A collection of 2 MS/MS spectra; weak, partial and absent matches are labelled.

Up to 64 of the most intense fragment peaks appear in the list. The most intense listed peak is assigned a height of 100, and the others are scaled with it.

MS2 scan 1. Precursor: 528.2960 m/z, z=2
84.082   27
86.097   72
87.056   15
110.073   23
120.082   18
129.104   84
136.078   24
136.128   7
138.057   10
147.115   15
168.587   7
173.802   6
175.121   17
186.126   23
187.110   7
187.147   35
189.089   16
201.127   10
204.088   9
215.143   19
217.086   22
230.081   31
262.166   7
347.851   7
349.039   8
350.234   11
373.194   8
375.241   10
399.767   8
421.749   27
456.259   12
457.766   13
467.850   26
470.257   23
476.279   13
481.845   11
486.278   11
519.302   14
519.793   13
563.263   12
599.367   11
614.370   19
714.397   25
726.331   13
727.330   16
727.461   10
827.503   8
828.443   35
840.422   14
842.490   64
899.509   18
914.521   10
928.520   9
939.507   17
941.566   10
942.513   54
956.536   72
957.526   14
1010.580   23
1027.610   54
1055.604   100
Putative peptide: not identified
Observed mass: 1054.577 Da

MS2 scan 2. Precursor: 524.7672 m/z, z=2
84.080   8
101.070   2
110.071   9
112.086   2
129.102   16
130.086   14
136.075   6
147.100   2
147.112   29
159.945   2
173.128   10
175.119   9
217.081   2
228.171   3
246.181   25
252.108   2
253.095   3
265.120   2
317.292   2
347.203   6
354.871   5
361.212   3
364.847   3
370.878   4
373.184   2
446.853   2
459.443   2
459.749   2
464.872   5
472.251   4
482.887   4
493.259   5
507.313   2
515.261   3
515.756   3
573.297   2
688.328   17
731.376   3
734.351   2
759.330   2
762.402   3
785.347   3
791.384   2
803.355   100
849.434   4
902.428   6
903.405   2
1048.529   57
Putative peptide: TRDVTDDVK (confidence 0.99)
Chemical formula: C42H73N13O18 | Calculated mass: 1047.5197 Da | Precursor mass error: +0.2 ppm | Protein: RecQ-like DNA helicase BLM (BLM, P54132) | Species: Homo sapiens | Observed mass: 1047.520 Da
Marked peaks: 147.112 = y1 | 246.181 = y2 | 361.212 = y3 | 791.384 = y7 | 373.184 = b3 | 472.251 = b4 | 573.297 = b5 | 688.328 = b6 | 803.355 = b7 | 902.428 = b8 | 129.102 = y1-H2O | 130.086 = y1-NH3 | 228.171 = y2-H2O | 785.347 = b7-H2O | 515.756 = parent-H2O++ | 1048.529 = parent | 217.081 = TD internal | 84.080 = immonium K-NH3 | 112.086 = immonium R-NH3

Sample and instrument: The sample analysed here came from Homo sapiens. Sample conditions: strain: HEK293T; material: cells; treatment: insulin; dose: 100 nM; time: 30 min; extract: anti-FLAG immunoprecipitation. For digestion, trypsin was used. The mass spectrometer was Orbitrap Fusion Lumos. Fragment peaks have been charge-reduced to 1+ wherever their charge could be determined.